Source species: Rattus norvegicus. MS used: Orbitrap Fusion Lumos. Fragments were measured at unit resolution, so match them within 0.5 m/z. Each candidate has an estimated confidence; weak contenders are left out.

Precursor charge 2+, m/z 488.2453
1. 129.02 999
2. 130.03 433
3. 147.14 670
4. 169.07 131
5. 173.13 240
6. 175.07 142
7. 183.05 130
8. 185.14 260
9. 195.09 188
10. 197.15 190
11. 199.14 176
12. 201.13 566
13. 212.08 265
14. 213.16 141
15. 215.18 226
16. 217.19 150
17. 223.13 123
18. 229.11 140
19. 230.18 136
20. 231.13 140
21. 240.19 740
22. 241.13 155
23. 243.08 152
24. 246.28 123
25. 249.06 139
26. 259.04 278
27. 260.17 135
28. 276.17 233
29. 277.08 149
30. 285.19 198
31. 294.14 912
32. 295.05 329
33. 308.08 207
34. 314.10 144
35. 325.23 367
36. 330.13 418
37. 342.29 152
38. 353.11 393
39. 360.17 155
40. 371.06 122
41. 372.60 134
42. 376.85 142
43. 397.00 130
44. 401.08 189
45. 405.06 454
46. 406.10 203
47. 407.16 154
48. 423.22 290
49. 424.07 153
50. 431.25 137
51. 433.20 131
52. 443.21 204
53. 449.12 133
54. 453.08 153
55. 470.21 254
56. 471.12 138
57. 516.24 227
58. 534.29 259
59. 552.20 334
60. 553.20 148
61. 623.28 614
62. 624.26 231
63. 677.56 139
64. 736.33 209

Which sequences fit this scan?
[-17.0265]-QQIAEEFK, probability 0.99

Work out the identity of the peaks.
y1-H2O = 129.02 | y1 = 147.14 | a2 = 212.08 | b2-NH3 = 223.13 | b2 = 240.19 | y2-H2O = 276.17 | y2 = 294.14 | a3 = 325.23 | b3 = 353.11 | y3 = 423.22 | y4 = 552.20 | y5 = 623.28 | y5 isotope = 624.26 | y6 = 736.33

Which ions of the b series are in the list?
b2 and b3.

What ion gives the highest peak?
The peak at m/z 129.02 is the ion y1-H2O, which here means the last residue (K), charge 1+ after loss of water.

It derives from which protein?
Annexin A5 (Anxa5, P14668), residues 49 to 56.

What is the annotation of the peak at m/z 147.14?
mz=147.14; ion=y1; description=the last residue (K), charge 1+